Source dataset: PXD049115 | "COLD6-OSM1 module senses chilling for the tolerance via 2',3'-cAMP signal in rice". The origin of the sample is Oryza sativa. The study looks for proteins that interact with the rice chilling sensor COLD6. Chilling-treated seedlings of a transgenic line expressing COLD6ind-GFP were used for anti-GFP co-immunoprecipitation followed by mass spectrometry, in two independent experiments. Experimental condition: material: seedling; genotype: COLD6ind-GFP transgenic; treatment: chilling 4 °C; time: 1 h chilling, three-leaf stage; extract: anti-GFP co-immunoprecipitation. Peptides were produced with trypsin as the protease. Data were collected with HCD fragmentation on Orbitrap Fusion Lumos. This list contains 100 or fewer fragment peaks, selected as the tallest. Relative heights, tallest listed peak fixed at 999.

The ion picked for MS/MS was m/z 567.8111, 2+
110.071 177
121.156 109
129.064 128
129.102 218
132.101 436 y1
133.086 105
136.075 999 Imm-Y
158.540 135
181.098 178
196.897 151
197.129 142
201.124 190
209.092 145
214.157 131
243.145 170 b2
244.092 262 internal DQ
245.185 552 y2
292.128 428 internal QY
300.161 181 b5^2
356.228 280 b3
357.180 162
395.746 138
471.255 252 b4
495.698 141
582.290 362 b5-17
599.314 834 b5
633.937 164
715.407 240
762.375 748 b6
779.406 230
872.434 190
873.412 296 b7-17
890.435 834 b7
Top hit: NKLDQYQIL - almost certain
Formula: C51H83N13O16 | Theoretical neutral mass: 1133.6081 Da | Matched intensity: 68% | Cleavages seen: 7 of 8 | Measured neutral mass: 1133.608 Da | Specificity: one end was not made by the enzyme